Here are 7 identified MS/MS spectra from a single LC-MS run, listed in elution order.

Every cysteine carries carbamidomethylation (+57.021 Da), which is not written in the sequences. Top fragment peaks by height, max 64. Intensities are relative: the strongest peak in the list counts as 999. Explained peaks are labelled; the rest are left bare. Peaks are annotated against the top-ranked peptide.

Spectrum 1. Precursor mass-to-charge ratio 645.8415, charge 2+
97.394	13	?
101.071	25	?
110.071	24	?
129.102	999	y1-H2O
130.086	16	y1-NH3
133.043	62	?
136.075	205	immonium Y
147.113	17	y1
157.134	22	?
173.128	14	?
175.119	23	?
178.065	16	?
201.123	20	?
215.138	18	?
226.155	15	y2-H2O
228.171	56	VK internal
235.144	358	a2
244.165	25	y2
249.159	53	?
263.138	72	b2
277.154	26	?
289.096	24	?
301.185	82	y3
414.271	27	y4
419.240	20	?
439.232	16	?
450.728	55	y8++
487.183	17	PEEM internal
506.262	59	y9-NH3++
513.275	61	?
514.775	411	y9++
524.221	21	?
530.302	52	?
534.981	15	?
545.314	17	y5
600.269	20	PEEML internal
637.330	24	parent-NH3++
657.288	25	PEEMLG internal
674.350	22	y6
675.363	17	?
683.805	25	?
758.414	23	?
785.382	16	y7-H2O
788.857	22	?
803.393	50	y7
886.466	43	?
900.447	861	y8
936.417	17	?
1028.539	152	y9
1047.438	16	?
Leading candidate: YVKPEEMLGPK
Match probability: 99%
Lower-ranked matches: nothing close
Formula: C59H95N13O17S | Bonds covered: 9 of 10 | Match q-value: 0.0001 | Protein's organism: Nezara viridula | Precursor neutral mass: 1289.668 Da

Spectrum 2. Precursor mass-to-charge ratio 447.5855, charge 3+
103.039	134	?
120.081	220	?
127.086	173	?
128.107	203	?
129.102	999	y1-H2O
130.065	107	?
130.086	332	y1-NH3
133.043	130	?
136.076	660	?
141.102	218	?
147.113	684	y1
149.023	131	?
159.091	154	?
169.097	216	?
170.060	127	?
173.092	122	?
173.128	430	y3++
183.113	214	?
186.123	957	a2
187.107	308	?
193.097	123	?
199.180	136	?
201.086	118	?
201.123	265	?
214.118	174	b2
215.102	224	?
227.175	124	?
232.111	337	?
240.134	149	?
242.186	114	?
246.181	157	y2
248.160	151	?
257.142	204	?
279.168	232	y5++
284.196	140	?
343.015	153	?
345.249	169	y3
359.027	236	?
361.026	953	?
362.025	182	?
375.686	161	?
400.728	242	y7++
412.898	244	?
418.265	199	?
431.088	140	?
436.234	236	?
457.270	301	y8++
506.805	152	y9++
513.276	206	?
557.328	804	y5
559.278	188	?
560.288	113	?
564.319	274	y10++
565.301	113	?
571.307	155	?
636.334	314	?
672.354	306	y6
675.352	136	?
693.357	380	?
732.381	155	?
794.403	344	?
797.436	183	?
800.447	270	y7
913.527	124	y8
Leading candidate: NVDVLKDPDVVK
Match probability: 99%
Lower-ranked matches: nothing close
Formula: C59H101N15O20 | Bonds covered: 9 of 11 | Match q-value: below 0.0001 | Protein's organism: Nezara viridula | Precursor neutral mass: 1339.735 Da

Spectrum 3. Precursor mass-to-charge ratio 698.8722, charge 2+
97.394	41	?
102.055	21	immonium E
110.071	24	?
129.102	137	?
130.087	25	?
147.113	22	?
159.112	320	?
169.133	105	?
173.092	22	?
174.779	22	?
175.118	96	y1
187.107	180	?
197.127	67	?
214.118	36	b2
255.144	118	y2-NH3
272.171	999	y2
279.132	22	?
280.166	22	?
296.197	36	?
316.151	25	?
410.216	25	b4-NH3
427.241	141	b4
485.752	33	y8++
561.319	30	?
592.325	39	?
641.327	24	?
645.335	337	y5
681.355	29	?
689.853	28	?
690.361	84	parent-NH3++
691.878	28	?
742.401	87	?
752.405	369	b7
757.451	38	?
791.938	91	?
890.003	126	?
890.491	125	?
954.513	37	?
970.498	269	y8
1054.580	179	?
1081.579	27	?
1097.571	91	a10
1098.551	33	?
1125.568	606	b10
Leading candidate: VNGRPLDMIEPR
Match probability: 90%
Lower-ranked matches: nothing close
Formula: C59H101N19O18S | Bonds covered: 5 of 11 | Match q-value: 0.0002 | Protein's organism: Nezara viridula | Precursor neutral mass: 1395.730 Da

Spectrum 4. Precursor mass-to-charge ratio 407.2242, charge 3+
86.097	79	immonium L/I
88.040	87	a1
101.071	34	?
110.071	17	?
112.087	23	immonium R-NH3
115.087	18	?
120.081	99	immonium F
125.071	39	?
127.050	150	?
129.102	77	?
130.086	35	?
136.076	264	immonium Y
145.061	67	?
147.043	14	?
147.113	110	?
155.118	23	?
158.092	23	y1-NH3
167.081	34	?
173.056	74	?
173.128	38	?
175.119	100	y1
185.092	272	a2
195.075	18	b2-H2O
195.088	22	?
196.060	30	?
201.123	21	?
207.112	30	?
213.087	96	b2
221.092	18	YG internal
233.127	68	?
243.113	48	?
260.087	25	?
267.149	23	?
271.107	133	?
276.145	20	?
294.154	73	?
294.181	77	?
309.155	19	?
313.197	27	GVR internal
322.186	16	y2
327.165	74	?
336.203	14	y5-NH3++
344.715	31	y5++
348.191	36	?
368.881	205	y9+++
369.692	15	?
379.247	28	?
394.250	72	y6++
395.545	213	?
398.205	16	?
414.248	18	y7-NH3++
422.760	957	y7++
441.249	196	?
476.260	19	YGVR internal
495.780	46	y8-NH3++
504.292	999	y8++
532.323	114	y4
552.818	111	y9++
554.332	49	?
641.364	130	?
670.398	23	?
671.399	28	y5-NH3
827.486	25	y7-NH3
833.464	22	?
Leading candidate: DPYGVRPLFR
Match probability: 99%
Lower-ranked matches: nothing close
Formula: C57H86N16O14 | Bonds covered: 8 of 9 | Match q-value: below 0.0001 | Protein's organism: Nezara viridula | Precursor neutral mass: 1218.651 Da
Probably mixed in: GDSIFFK/2 at m/z 407.21, with 147.11 (y1); 173.06 (b2); 260.09 (b3); 294.18 (y2); 441.25 (y3); 554.33 (y4); 641.36 (y5)

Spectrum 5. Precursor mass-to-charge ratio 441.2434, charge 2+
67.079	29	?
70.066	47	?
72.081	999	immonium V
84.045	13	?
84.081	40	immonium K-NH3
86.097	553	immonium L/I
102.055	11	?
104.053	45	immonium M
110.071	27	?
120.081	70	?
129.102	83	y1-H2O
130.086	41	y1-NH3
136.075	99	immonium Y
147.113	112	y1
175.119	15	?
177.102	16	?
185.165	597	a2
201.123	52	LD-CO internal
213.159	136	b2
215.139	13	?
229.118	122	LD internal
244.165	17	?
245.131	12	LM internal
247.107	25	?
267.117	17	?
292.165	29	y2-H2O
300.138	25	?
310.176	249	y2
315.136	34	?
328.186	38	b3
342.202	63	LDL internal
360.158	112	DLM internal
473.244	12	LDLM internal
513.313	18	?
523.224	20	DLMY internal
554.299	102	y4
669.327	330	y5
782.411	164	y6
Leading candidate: VLDLMYK
Match probability: 99%
Lower-ranked matches: nothing close
Formula: C41H68N8O11S | Bonds covered: 5 of 6 | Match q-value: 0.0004 | Protein's organism: Nezara viridula | Precursor neutral mass: 880.472 Da

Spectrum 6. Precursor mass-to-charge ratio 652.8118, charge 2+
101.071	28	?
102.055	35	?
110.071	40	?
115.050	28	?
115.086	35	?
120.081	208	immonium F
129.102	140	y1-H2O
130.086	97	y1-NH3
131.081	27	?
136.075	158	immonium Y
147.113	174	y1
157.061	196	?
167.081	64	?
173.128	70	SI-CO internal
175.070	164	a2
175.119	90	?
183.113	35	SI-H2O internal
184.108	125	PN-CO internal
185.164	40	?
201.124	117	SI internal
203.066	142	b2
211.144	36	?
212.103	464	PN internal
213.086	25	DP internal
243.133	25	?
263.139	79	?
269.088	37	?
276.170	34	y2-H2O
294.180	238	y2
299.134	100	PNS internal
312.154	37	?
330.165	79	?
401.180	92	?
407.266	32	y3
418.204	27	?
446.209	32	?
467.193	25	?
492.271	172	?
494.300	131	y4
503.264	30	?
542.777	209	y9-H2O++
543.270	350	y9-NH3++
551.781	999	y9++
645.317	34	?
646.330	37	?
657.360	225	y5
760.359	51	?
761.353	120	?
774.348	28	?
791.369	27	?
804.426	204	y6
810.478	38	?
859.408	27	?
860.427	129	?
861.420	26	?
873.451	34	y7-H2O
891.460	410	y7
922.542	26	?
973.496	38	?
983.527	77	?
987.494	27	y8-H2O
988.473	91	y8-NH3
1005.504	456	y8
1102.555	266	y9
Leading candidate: SDPNSFYSIFK
Match probability: 99%
Lower-ranked matches: nothing close
Formula: C61H85N13O19 | Bonds covered: 9 of 10 | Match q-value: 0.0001 | Protein's organism: Nezara viridula | Precursor neutral mass: 1303.609 Da

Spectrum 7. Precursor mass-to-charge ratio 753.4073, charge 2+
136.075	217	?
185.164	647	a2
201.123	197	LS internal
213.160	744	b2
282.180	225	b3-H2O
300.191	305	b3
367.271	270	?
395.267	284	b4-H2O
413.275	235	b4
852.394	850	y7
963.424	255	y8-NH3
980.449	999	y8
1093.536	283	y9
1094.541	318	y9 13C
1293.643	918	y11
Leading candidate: VLSLIQSWADAFR
Match probability: 90%
Lower-ranked matches: nothing close
Formula: C70H108N18O19 | Bonds covered: 5 of 12 | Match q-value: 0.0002 | Protein's organism: Nezara viridula | Precursor neutral mass: 1504.800 Da

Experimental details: Derived from Nezara viridula. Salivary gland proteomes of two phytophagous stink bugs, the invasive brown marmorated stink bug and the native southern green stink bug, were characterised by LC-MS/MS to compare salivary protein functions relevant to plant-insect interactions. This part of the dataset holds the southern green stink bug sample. Conditions of this sample: material: salivary glands; sex and stage: mature female; extract: soluble protein extract, trypsin digest. Proteolysis was carried out with trypsin. Instrument of acquisition: Q Exactive Plus.